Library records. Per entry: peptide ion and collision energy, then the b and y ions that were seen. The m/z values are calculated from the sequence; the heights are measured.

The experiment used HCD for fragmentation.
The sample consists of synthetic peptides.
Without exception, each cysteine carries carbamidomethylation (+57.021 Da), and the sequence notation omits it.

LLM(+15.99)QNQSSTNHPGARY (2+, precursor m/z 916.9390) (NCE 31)
(227.175,807) "b2"; (338.182,351) "y2"; (374.211,595) "b3"; (409.219,158) "y3"; (466.241,716) "y4";
(502.269,158) "b4"; (563.294,9999) "y5"; (616.312,371) "b5"; (666.308,334) "y12++"; (700.353,1959) "y6";
(730.337,696) "y13++"; (744.371,397) "b6"; (803.855,1904) "y14++"; (814.395,904) "y7"; (826.402,272) "b15++";
(860.397,523) "y15++"; (915.443,827) "y8"; (1002.475,1183) "y9"; (1089.507,2116) "y10"; (1133.526,142) "b10";
(1217.566,1012) "y11"; (1270.584,1001) "b11"; (1331.609,912) "y12"; (1459.667,506) "y13"

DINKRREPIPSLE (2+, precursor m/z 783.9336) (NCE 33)
(148.060,306) "y1"; (229.118,310) "b2"; (261.145,1027) "y2"; (348.177,228) "y3"; (445.229,4780) "y4";
(456.754,478) "b7++"; (505.281,169) "b8++"; (548.809,204) "y9++"; (558.313,103) "y5"; (561.823,1054) "b9++";
(610.349,305) "b10++"; (612.857,629) "y10++"; (627.357,256) "b5"; (653.865,512) "b11++"; (655.366,612) "y6";
(669.878,475) "y11++"; (710.407,1587) "b12++"; (726.420,9999) "y12++"; (912.501,341) "b7"; (940.510,485) "y8"

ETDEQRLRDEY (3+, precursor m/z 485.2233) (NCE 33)
(182.081,8505) "y1"; (231.098,408) "b2"; (426.222,576) "y6++"; (490.251,3730) "y7++"; (554.773,3806) "y8++";
(572.273,512) "b9++"; (582.252,545) "y4"; (612.286,9999) "y9++"; (662.810,2776) "y10++"; (695.336,767) "y5"

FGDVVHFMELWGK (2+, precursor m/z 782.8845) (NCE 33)
(147.113,2462) "y1"; (204.134,9735) "y2"; (205.097,887) "b2"; (320.124,9999) "b3"; (390.214,5834) "y3";
(419.193,4004) "b4"; (503.298,2060) "y4"; (518.261,1066) "b5"; (524.258,4216) "y8++"; (531.739,227) "b9++";
(573.792,1087) "y9++"; (588.281,79) "b10++"; (623.326,829) "y10++"; (632.340,1157) "y5"; (655.320,3361) "b6";
(680.840,850) "y11++"; (709.350,1482) "y12++"; (763.381,2597) "y6"; (802.388,2192) "b7"; (910.449,4216) "y7";
(933.429,1319) "b8"; (1047.508,6782) "y8"; (1062.471,4069) "b9"; (1146.576,2224) "y9"; (1175.555,3654) "b10";
(1245.645,254) "y10"; (1360.672,168) "y11"; (1361.635,933) "b11"; (1417.693,197) "y12"; (1418.656,638) "b12"

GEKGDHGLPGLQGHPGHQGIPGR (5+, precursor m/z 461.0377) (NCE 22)
(165.100,476) "y3++"; (187.071,602) "b2"; (312.640,932) "b6++"; (314.182,493) "y6++"; (329.193,5102) "y3";
(341.151,1797) "b7++"; (382.712,325) "y7++"; (397.693,3515) "b8++"; (414.215,272) "y12+++"; (446.220,289) "b9++";
(459.749,2267) "y9++"; (461.897,2624) "b14+++"; (474.730,393) "b10++"; (494.248,1481) "b15+++"; (499.299,853) "y5";
(503.267,9999) "y15+++"; (528.278,372) "y10++"; (531.272,482) "b11++"; (556.789,371) "y11++"; (558.941,1638) "b17+++";
(620.635,1622) "b19+++"; (681.295,356) "b7"; (794.379,510) "b8"

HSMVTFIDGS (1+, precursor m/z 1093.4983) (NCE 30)
(225.098,7660) "b2"; (356.139,6078) "b3"; (391.182,394) "y4"; (455.207,9999) "b4"; (538.251,5712) "y5";
(556.255,3706) "b5"; (639.298,648) "y6"; (703.323,5795) "b6"; (816.407,4199) "b7"; (931.434,4204) "b8";
(988.456,830) "b9"